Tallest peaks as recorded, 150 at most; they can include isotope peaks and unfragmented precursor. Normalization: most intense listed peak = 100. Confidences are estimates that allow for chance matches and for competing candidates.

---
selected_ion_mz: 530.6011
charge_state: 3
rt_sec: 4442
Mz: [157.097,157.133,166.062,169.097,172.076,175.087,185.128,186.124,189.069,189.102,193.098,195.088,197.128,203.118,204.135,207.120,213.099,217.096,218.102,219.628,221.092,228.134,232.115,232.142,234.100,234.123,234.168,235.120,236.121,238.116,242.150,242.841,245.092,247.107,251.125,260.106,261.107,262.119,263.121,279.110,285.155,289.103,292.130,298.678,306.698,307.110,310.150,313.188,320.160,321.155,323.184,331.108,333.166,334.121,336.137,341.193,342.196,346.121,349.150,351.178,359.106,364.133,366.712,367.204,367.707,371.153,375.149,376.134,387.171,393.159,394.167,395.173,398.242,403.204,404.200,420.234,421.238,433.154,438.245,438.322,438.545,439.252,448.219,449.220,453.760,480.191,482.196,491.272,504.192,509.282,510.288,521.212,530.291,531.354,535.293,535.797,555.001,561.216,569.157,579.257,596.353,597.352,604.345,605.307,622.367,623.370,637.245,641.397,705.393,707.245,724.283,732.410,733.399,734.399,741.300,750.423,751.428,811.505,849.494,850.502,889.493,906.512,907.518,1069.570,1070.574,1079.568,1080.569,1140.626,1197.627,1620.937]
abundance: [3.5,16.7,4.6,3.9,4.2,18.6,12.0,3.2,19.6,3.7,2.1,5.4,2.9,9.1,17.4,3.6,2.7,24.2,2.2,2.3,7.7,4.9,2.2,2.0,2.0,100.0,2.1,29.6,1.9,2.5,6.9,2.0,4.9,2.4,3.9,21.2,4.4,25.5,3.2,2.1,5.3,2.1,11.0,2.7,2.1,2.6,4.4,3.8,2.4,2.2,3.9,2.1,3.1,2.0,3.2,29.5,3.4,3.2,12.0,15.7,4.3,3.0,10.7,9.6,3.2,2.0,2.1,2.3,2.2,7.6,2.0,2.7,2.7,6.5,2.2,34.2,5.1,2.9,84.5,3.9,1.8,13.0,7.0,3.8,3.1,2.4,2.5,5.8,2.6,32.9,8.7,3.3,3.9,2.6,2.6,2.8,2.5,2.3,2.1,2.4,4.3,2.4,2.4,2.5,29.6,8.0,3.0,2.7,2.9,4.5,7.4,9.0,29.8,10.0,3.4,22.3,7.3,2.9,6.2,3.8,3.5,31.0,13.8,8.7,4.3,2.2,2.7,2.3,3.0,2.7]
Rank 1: NFMGAYGVQLAPHGK - 0.99
Mods: none
Mass error: -0.4 ppm
Intensity explained: 76%
Source protein: Enzyme (Rmet_4770, Q1LDZ4)
Position in protein: 63-77
Species: Cupriavidus metallidurans
Precursor neutral mass: 1588.781 Da
Residues whose order the peaks leave open: N1-F2, G14-K15
Peak annotations:
m/z 157.097: int. GV
m/z 157.133: int. LA-CO
m/z 169.097: int. AP
m/z 185.128: int. LA
m/z 186.124: y2-H2O
m/z 189.069: int. MG
m/z 193.098: int. YG-CO
m/z 195.088: int. HG
m/z 204.135: y2
m/z 219.628: y4++
m/z 221.092: int. YG
m/z 228.134: int. VQ
m/z 234.123: a2
m/z 235.120: int. PH
m/z 236.121: int. PH isotope
m/z 242.150: int. QL
m/z 245.092: b2-NH3
m/z 260.106: int. MGA
m/z 261.107: int. MGA isotope
m/z 262.119: b2
m/z 263.121: b2 isotope
m/z 285.155: int. GVQ
m/z 292.130: int. GAY
m/z 313.188: int. QLA
m/z 320.160: int. YGV
m/z 323.184: y3-H2O
m/z 336.137: int. FMG
m/z 341.193: y3
m/z 342.196: y3 isotope
m/z 349.150: int. GAYG
m/z 367.204: y7-NH3++
m/z 367.707: y7-NH3++ isotope
m/z 375.149: b3-H2O
m/z 376.134: b3-NH3
m/z 393.159: b3
m/z 398.242: int. GVQL
m/z 420.234: y4-H2O
m/z 421.238: y4-H2O isotope
m/z 433.154: b4-NH3
m/z 438.245: y4
m/z 439.252: y4 isotope
m/z 448.219: int. YGVQ
m/z 449.220: int. YGVQ isotope
m/z 453.760: y9++
m/z 504.192: b5-NH3
m/z 509.282: y5
m/z 510.288: y5 isotope
m/z 521.212: b5
m/z 535.293: y10++
m/z 535.797: y10++ isotope
m/z 622.367: y6
m/z 623.370: y6 isotope
m/z 724.283: b7-NH3
m/z 733.399: y7-NH3
m/z 734.399: y7-NH3 isotope
m/z 741.300: b7
m/z 750.423: y7
m/z 751.428: y7 isotope
m/z 849.494: y8
m/z 850.502: y8 isotope
m/z 889.493: y9-NH3
m/z 906.512: y9
m/z 907.518: y9 isotope
m/z 1069.570: y10
m/z 1070.574: y10 isotope
m/z 1140.626: y11
m/z 1197.627: y12

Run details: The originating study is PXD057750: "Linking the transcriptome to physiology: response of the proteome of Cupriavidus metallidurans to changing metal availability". Species: Cupriavidus metallidurans CH34. Sample details: medium: Tris-buffered mineral salt medium with sodium gluconate. Digestion: trypsin. The mass spectrometer used was Orbitrap Exploris 480, with HCD as the fragmentation method.